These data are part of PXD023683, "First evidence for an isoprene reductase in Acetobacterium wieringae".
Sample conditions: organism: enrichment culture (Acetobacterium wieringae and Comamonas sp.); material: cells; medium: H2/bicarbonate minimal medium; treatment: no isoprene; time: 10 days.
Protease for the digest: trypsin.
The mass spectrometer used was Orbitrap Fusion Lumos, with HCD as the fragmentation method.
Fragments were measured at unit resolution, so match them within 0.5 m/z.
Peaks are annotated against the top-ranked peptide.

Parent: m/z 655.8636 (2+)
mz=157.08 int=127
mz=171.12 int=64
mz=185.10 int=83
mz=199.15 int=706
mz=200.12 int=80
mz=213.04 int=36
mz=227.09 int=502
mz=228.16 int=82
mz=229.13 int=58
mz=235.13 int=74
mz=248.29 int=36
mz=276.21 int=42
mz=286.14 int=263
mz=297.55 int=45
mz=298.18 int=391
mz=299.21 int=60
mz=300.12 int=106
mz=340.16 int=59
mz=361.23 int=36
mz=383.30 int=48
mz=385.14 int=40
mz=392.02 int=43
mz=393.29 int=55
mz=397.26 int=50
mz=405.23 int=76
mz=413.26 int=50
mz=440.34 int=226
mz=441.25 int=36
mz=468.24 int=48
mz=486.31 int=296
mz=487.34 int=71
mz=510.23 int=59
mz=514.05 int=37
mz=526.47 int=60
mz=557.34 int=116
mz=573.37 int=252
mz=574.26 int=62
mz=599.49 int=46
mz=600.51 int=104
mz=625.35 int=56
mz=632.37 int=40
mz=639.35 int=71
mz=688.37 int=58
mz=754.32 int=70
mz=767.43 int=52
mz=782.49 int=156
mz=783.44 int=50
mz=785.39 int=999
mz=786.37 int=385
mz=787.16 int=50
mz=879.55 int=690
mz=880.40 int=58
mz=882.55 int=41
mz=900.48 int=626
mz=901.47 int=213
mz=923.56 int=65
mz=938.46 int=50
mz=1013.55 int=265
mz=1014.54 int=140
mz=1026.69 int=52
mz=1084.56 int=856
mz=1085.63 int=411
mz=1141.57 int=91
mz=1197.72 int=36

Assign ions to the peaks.
y2 +EK: 276.21
y4 +PI: 486.31
y5 +S: 573.37
y6 +D: 688.37
y7 +P: 785.39
y8 +D: 900.48
y9 +I: 1013.55
y10 +A: 1084.56
y11 +I: 1197.72
y11++: 599.49
b2 +II: 227.09
b3 +A: 298.18
b5 +ID: 526.47
y4-H2O: 468.24
y7-H2O: 767.43
a2: 199.15
a4: 383.30
y4 iso1: 487.34
y5 iso1: 574.26
y7 iso1: 786.37
y8 iso1: 901.47
y9 iso1: 1014.54
y10 iso1: 1085.63

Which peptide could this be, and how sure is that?
IIAIDPDSPIEK
Probability: 99%

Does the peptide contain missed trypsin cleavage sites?
None.

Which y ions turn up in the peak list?
y2, y4, y5, y6, y7, y8, y9, y10 and y11.

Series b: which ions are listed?
b2, b3 and b5.

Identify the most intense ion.
The annotation at m/z 785.39 is y7, which stands for the last 7 residues (PDSPIEK), charge 1+.